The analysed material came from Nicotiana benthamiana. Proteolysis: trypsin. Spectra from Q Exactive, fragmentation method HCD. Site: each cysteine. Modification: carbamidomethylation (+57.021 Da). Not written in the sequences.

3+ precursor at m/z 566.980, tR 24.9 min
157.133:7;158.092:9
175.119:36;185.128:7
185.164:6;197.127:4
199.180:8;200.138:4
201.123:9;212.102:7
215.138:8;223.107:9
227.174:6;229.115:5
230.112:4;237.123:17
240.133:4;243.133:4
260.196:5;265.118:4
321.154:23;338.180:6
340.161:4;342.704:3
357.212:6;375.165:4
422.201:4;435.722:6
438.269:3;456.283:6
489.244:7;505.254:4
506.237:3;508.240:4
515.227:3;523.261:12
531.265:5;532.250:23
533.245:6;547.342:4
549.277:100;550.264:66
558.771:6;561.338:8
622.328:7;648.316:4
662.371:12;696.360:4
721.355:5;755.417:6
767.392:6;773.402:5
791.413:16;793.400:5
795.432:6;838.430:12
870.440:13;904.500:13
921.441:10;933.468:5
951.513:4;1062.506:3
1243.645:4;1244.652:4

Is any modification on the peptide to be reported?
Nope.

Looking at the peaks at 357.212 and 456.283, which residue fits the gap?
It works out to 99.071, which fits valine (V) (residue mass 99.068).

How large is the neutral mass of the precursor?
1697.918 Da [(m/z − 1.00728) × 3].

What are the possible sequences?
VEKVPGGQLEDSTVLK
Conf.: very strong, 99%

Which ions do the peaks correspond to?
y(2) 260.196
y(5) 547.342
y(6) 662.371
y(7) 791.413
y(8) 904.500
y(12) 1243.645
y(12)++ 622.328
b(2) 229.115
b(3) 357.212
b(4) 456.283
b(8) 795.432
y(7)-H2O 773.402
b(4)-H2O 438.269
a(2) 201.123
y(12) iso1 1244.652

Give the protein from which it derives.
T-complex protein 1 subunit gamma (LOC104234928, A0A1U7X444, Nicotiana sylvestris), residues 200 to 215 (not unique: other genes encoding it, 1).